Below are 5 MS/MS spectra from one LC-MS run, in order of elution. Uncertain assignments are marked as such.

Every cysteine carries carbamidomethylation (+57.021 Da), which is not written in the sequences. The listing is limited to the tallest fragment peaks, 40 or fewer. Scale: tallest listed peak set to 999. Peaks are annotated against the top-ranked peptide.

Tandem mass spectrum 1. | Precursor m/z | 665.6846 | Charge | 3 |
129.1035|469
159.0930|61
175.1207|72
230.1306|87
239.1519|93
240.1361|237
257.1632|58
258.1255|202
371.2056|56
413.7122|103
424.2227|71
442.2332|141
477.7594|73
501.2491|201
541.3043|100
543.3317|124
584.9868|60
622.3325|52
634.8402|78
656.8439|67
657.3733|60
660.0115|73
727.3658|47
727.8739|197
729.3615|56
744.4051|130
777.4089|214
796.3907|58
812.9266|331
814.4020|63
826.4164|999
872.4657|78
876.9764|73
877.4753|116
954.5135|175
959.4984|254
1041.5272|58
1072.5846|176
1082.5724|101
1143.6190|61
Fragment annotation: 826.42 [y(6)], 812.93 [y(14)^2+], 777.41 [y(13)^2+], 501.25 [y(3)], 727.87 [y(12)^2+], 954.51 [y(7)], 877.48 [y(15)^2+ M+1], 413.71 [y(6)^2+], 1082.57 [y(8)], 634.84 [y(10)^2+], 477.76 [y(7)^2+], 876.98 [y(15)^2+], 175.12 [y(1)], 584.99 [y(15)^3+], 257.16 [QK internal], 729.36 [y(5)]
Suggested sequence: AGLKAVGESVQKPLDYYR at M+1 (confidence 0.90)

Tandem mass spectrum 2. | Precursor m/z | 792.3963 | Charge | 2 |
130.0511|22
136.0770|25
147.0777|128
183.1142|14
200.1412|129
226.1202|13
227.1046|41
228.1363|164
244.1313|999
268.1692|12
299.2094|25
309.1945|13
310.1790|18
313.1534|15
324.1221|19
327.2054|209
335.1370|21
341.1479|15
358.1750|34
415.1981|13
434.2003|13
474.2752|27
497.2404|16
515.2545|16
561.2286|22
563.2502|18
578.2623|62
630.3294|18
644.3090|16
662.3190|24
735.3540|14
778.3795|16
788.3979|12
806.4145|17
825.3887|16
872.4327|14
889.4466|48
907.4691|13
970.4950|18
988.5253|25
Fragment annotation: 244.13 [y(2)], 327.21 [b(3)], 228.14 [b(2)], 200.14 [a(2)], 147.08 [y(1)], 578.26 [y(5)], 889.45 [b(9)-H2O], 227.10 [y(2)-NH3], 358.18 [y(3)], 474.28 [b(4)], 136.08 [Y immonium], 299.21 [a(3)], 988.53 [b(10)-H2O], 130.05 [y(1)-NH3], 335.14 [YGN internal], 310.18 [b(3)-NH3], 630.33 [b(6)-H2O], 806.41 [b(8)], 778.38 [y(7)], 341.15 [y(3)-NH3], 226.12 [y(2)-H2O], 415.20 [y(4)], 309.19 [b(3)-H2O], 788.40 [b(8)-H2O]
Suggested sequence: NLVFSSSATVYGNPQ (confidence 0.99)

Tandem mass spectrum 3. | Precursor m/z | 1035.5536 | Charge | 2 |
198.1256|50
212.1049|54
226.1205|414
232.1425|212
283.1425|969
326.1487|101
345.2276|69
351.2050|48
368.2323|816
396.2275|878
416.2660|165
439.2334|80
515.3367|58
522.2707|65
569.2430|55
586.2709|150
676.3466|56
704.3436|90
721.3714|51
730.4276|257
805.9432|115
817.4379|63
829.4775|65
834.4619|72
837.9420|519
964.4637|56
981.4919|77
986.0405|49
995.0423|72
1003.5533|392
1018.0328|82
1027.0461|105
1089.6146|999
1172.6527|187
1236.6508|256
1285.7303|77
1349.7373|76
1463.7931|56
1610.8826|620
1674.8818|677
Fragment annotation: 1089.61 [y(10)], 283.14 [b(3)], 396.23 [b(4)], 368.23 [a(4)], 1674.88 [y(15)], 1610.88 [y(15)-CH4SO], 837.94 [y(15)^2+], 226.12 [b(2)], 1003.55 [parent-CH4SO^2+], 730.43 [y(7)], 1236.65 [y(11)], 232.14 [y(2)], 1172.65 [y(11)-CH4SO], 416.27 [y(4)], 586.27 [PNNLM[Oxidation] internal], 805.94 [y(15)-CH4SO^2+], 1027.05 [parent-NH3^2+], 326.15 [PNN internal], 704.34 [b(7)-NH3], 439.23 [IPNN internal], 981.49 [b(9)], 1285.73 [y(12)-CH4SO], 1349.74 [y(12)], 834.46 [b(8)], 345.23 [y(3)], 515.34 [y(5)], 1463.79 [y(13)], 964.46 [b(9)-NH3], 212.10 [PN internal], 721.37 [b(7)], 198.13 [a(2)]
Suggested sequence: PQGIPNNLM[Oxidation]PYVSQVAIGR (confidence 0.99)

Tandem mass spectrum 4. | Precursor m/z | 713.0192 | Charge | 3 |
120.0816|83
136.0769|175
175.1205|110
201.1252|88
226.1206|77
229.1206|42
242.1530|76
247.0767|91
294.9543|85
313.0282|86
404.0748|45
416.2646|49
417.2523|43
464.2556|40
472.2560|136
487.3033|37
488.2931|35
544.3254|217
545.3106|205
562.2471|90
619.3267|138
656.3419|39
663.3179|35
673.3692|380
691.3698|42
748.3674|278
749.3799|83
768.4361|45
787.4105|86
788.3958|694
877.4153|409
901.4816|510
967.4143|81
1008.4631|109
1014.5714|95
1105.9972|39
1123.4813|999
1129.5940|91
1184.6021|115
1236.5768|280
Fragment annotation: 1123.48 [b(9)], 788.40 [y(7)], 901.48 [y(8)], 877.42 [b(7)], 673.37 [y(6)], 1236.58 [b(10)], 748.37 [b(6)], 544.33 [y(5)], 619.33 [b(5)], 472.26 [b(4)], 175.12 [y(1)], 1008.46 [b(8)], 1014.57 [y(9)], 247.08 [MD internal], 1129.59 [y(10)], 562.25 [b(9)^2+], 201.13 [VE-CO internal], 120.08 [F immonium], 242.15 [LQ internal], 416.26 [y(3)], 229.12 [VE internal], 656.34 [y(6)-NH3], 487.30 [y(4)]
Suggested sequence: RSVEFEEMDILDQ[Deamidated]GALQR (confidence 0.70) / RSVEFEEMDILDQGALQ[Deamidated]R (confidence 0.30)

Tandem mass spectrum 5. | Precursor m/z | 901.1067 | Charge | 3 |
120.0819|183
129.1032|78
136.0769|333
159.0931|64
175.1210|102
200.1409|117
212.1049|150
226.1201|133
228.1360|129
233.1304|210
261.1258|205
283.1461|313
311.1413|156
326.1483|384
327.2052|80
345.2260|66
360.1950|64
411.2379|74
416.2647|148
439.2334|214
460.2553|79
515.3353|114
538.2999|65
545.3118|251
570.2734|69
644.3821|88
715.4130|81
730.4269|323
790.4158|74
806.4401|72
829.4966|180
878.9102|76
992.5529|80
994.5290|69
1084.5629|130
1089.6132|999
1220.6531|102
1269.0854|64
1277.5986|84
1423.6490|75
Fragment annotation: 1089.61 [y(10)], 326.15 [PNN internal], 136.08 [Y immonium], 730.43 [y(7)], 545.31 [y(10)^2+], 439.23 [IPNN internal], 233.13 [PY-CO internal], 261.13 [PY internal], 829.50 [y(8)], 212.10 [PN internal], 416.26 [y(4)], 226.12 [PQ internal], 1084.56 [y(20)-NH3^2+], 228.14 [NL internal], 200.14 [NL-CO internal], 515.34 [y(5)], 175.12 [y(1)], 992.55 [y(9)], 345.23 [y(3)], 360.20 [PYV internal]
Suggested sequence: GCIGEDPQGIPNNLM[Oxidation]PYVSQVAIGR (confidence 0.90)

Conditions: The sample was prepared from Homo sapiens. Precursor fragmentation: HCD.